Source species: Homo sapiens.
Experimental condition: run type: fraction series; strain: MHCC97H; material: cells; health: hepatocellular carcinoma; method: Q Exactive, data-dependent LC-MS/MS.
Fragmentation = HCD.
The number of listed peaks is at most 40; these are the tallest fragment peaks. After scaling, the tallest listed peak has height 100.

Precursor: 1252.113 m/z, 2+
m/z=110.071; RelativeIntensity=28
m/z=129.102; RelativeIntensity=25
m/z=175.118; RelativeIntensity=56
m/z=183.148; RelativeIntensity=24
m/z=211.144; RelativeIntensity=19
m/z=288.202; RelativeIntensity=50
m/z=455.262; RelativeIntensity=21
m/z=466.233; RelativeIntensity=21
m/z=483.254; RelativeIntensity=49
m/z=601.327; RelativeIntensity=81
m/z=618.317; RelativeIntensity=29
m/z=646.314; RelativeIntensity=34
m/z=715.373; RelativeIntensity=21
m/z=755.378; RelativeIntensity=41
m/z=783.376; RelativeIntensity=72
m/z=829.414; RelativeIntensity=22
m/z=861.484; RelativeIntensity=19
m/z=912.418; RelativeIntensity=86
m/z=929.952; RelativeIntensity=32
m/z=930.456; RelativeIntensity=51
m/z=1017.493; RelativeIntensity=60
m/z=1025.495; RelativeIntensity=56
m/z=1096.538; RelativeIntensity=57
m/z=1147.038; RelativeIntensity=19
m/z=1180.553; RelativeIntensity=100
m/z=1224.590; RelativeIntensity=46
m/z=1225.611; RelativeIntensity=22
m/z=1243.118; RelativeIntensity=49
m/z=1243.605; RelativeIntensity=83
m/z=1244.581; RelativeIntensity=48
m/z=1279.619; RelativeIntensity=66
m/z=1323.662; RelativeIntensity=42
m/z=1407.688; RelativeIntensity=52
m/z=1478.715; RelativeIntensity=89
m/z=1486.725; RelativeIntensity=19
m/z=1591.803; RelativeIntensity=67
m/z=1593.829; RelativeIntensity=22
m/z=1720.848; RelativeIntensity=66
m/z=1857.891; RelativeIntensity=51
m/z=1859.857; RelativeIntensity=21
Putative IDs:
- PLSNAYHELAQVYSTNNPSELR (prob. 0.99)
Theoretical neutral mass: 2502.2139 Da
Bond coverage: 16 of 21
Source protein: COP9 signalosome complex subunit 3 (COPS3, Q9UNS2)
Residues: 255-276
Protein's organism: Homo sapiens
Neutral mass: 2502.211 Da
Marked peaks:
- y1, 175.118
- y2, 288.202
- y5, 601.327
- y6, 715.373
- y7, 829.414
- y8, 930.456
- y9, 1017.493
- y10, 1180.553
- y11, 1279.619
- y12, 1407.688
- y13, 1478.715
- y14, 1591.803
- y15, 1720.848
- y16, 1857.891
- y20^2+, 1147.038
- b2, 211.144
- b5, 483.254
- b6, 646.314
- b7, 783.376
- b8, 912.418
- b9, 1025.495
- b10, 1096.538
- b11, 1224.590
- b12, 1323.662
- b13, 1486.725
- b5-NH3, 466.233
- a2, 183.148
- a5, 455.262
- a7, 755.378
- precursor-H2O^2+, 1243.118
- precursor-NH3^2+, 1243.605
- imm H, 110.071